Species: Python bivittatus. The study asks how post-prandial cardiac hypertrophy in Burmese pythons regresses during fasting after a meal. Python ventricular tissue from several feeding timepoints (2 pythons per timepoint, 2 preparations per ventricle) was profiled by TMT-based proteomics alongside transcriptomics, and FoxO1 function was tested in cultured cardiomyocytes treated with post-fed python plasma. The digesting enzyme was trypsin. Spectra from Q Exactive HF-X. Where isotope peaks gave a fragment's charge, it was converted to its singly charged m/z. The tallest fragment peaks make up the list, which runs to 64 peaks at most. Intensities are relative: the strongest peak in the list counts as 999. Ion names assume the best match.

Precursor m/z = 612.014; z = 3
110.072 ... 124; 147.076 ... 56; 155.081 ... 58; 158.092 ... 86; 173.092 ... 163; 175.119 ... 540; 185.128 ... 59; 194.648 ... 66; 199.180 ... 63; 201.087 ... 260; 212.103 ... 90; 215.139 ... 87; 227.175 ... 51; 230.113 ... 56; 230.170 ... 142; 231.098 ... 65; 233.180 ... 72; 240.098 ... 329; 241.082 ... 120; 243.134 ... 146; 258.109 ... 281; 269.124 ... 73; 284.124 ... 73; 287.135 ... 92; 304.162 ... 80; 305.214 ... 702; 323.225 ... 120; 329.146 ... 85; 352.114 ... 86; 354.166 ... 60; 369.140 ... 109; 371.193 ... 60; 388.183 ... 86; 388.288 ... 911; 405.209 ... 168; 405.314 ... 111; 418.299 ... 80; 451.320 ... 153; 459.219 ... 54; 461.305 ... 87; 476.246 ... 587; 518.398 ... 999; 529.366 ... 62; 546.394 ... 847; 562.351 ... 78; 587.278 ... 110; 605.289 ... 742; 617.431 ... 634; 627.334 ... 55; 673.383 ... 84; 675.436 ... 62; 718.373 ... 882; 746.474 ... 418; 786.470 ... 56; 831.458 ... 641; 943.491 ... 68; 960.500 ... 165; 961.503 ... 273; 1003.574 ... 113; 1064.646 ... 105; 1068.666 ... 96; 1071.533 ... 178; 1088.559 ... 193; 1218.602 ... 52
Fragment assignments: {"175.119": "y1", "304.162": "y2", "405.209": "y3", "476.246": "y4", "605.289": "y5", "718.373": "y6", "831.458": "y7", "960.500": "y8", "1088.559": "y9", "546.394": "b2", "617.431": "b3", "746.474": "b4", "1003.574": "b6", "158.092": "y1-17", "287.135": "y2-17", "388.183": "y3-17", "459.219": "y4-17", "230.113": "y4-17^2+", "587.278": "y5-18", "1071.533": "y9-17", "529.366": "b2-17", "405.314": "a1", "518.398": "a2", "155.081": "internal AT-18", "173.092": "internal AT", "185.128": "internal LA", "199.180": "internal LL-28", "201.087": "internal AE", "215.139": "internal EL-28", "227.175": "internal LL", "231.098": "internal TE", "240.098": "internal EQ-18", "243.134": "internal EL", "258.109": "internal EQ", "329.146": "internal AEQ", "371.193": "internal QEL", "305.214": "whole tag"}
Top candidate: K[TMTpro]LAEQELLEATER
Probability: 50%
Other candidates: [TMTpro]-KLAEQELLEATER, probability 50%
The doubt is over which residue is modified.
Source protein: Myosin heavy chain, cardiac muscle isoform isoform X3 (LOC103050634, A0A9F2QWV4); Protein positions: 1790-1802; Taxon: Python bivittatus; Neutral mass: 1833.020 Da